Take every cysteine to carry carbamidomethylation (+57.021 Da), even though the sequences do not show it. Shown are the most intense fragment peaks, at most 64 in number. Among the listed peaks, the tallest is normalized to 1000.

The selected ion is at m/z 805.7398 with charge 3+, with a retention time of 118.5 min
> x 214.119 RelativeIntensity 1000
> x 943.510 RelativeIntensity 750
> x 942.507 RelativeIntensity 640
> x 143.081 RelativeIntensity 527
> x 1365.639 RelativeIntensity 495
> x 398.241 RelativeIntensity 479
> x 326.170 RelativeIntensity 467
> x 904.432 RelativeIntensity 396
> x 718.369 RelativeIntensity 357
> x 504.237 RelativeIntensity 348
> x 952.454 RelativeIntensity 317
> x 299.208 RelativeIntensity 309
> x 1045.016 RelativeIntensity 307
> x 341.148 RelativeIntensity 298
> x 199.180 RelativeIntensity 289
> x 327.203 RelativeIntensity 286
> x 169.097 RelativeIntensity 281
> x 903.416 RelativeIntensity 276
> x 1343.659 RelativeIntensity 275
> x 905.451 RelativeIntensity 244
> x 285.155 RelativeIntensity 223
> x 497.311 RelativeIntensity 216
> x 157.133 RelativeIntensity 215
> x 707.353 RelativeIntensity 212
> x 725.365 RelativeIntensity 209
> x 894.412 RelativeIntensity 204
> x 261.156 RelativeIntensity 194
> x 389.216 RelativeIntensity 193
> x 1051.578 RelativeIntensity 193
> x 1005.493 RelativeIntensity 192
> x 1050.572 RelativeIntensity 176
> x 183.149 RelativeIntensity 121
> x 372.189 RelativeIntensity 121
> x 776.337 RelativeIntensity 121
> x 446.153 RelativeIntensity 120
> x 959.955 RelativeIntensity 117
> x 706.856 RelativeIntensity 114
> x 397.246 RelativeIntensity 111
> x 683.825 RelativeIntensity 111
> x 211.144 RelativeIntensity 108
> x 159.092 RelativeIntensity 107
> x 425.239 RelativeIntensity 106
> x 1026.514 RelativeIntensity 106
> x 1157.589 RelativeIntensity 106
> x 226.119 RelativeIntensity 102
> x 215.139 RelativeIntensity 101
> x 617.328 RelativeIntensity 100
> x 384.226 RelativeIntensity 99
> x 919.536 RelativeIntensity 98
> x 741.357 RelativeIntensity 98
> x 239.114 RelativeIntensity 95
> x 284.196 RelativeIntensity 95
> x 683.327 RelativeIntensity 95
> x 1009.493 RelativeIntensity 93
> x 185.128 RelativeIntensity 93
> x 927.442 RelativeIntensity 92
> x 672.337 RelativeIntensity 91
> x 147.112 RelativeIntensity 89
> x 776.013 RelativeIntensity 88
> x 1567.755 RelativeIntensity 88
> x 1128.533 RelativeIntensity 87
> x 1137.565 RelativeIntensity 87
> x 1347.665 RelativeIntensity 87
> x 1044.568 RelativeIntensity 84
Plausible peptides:
1. AAAIAVIHTAMPAGDVWTIDQNK + a sodium ion in place of a proton (+21.982 Da) (site open) (fairly confident)
Protein's organism: Bdellovibrio bacteriovorus | Observed mass: 2414.198 Da
Matched peaks: {"143.08": "b(2)", "147.11": "y(1)", "157.13": "internal AI-CO", "159.09": "imm. W", "169.10": "internal PA", "185.13": "internal AI", "214.12": "b(3)", "215.14": "internal TI", "226.12": "internal PAG", "239.11": "internal HT", "261.16": "y(2)", "284.20": "internal IAV", "299.21": "a(4)", "327.20": "b(4)", "372.19": "y(3)-NH3", "389.22": "y(3)", "398.24": "b(5)", "497.31": "b(6)", "504.24": "y(4)", "617.33": "y(5)", "683.33": "y(12)^2", "683.83": "y(12)^2 M+1", "706.86": "b(15)^2", "718.37": "y(6)", "894.41": "y(16)-H2O^2", "903.42": "y(16)^2", "919.54": "b(10)", "959.96": "y(17)^2", "1009.49": "y(18)^2", "1045.02": "y(19)^2", "1050.57": "b(11)", "1051.58": "b(11) M+1", "1365.64": "y(12)"}

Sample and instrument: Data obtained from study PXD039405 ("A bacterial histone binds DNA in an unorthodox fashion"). Sample details: organism: Bdellovibrio bacteriovorus; material: cells; extract: whole cell extract; method: Q Exactive, HCD, 120 min gradient. The digest was prepared with trypsin. Fragment ions were generated by HCD.